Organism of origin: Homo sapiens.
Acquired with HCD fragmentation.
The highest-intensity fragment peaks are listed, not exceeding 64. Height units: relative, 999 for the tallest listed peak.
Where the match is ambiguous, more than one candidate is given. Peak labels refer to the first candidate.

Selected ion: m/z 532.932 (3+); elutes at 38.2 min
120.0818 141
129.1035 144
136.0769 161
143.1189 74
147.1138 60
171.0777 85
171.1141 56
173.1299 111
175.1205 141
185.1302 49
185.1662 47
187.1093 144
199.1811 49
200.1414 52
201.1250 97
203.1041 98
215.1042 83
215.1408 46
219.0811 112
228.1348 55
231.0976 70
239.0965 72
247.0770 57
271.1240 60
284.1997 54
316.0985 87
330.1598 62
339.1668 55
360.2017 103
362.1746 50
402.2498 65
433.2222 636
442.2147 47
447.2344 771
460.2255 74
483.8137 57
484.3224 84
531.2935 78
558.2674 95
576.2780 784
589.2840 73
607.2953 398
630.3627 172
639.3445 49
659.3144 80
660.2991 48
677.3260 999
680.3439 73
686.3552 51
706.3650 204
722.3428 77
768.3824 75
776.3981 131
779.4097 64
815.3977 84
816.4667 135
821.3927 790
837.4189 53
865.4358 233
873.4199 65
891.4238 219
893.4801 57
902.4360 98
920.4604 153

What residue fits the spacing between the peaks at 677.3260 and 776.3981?
The residue matching the gap of 99.0721 is valine (V), residue mass 99.0684.

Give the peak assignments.
y1+ +R (175.12); y3+ +NA (360.20); y4+ +S (447.23); y5+ +E (576.28); y6+ +T (677.33); y6++ (339.17); y7+ +V (776.40); y8+ +D (891.42); b2+ +KA (200.14); b4+ +ME (460.23); b5+ +F (607.30); b6+ +V (706.37); b7+ +D (821.39); b8+ +V (920.46); y5-H2O+ (558.27); y6-H2O+ (659.31); y6-NH3+ (660.30); y6-H2O++ (330.16); y8-H2O+ (873.42); b4-H2O+ (442.21); b5-H2O+ (589.28); internal VT-CO (173.13); internal VD-CO (187.11); internal VT (201.13); internal TE-CO (203.10); internal VD (215.10); internal TE (231.10); internal FVD (362.17); imm F (120.08)

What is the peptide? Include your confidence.
KAMEFVDVTESNAR
Certainty: confident

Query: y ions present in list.
y1, y3, y4, y5, y6, y7 and y8.